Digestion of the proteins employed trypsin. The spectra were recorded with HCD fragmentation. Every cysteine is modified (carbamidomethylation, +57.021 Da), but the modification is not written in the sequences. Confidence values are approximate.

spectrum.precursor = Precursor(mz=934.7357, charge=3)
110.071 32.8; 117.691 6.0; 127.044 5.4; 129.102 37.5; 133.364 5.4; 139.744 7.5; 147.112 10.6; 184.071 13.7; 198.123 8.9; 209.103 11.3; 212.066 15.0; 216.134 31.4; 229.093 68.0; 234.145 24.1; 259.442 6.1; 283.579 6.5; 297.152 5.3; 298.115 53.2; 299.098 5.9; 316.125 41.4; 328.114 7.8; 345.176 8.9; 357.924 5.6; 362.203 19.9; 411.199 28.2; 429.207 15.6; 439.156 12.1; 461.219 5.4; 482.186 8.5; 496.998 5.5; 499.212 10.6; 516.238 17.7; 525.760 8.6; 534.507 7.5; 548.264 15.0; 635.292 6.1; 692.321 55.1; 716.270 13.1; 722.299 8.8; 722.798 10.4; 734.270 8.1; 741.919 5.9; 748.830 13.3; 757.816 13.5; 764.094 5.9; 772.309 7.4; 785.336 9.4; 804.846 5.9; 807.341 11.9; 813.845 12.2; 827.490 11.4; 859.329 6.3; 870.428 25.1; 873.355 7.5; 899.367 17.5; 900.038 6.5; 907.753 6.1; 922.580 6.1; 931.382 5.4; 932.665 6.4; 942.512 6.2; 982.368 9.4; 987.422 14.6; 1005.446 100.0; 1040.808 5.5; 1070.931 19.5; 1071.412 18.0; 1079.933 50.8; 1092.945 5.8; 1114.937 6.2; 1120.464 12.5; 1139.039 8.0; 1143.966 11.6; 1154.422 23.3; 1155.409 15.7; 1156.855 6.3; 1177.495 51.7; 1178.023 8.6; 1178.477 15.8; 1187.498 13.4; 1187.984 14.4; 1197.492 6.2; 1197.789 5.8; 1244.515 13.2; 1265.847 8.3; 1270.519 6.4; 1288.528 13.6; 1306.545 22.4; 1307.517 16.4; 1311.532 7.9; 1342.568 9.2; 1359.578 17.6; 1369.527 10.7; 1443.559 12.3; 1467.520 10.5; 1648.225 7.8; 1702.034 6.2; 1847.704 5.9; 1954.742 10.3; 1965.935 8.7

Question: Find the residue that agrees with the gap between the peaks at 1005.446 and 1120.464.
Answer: The step is 115.018; aspartate (D) has residue mass 115.027 and matches it.

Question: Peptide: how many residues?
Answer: Length: 27 residues.

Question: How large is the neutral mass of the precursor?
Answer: Subtract 1.00728 from the m/z and multiply the result by 3: 2801.185 Da.

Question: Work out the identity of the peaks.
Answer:
147.112	y1
234.145	y2
362.203	y3
548.264	y5
635.292	y6
692.321	y7
807.341	y8
1005.446	y10
1120.464	y11
1177.495	y12
1306.545	y13
722.299	y14²⁺
757.816	y15²⁺
1079.933	y21²⁺
1143.966	y22²⁺
1187.498	y23²⁺
229.093	b2
316.125	b3
429.207	b4
516.238	b5
1359.578	b13
748.830	b14²⁺
899.367	b17²⁺
129.102	y1-H2O
216.134	y2-H2O
345.176	y3-NH3
987.422	y10-H2O
1288.528	y13-H2O
813.845	y16-NH3²⁺
1070.931	y21-H2O²⁺
1071.412	y21-NH3²⁺
1178.477	y23-H2O²⁺
212.066	b2-NH3
298.115	b3-H2O
299.098	b3-NH3
411.199	b4-H2O
499.212	b5-NH3
1342.568	b13-NH3
804.846	b15-NH3²⁺
209.103	internal AH
328.114	internal PDD
439.156	internal HEGD
110.071	H immonium
722.798	y14²⁺ M+1

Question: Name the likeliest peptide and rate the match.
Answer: NNSLSKPDDSTEAHEGDPTN[+0.9840]GSGEQSK
Match confidence: secure, 99%

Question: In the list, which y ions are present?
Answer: y1, y2, y3, y5, y6, y7, y8, y10, y11, y12, y13, y14, y15, y21, y22 and y23.

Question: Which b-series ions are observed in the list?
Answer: b2, b3, b4, b5, b13, b14 and b17.

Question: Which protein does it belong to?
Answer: SAM domain-containing protein SAMSN-1 (SAMSN1, Q9NSI8), residues 32 to 58.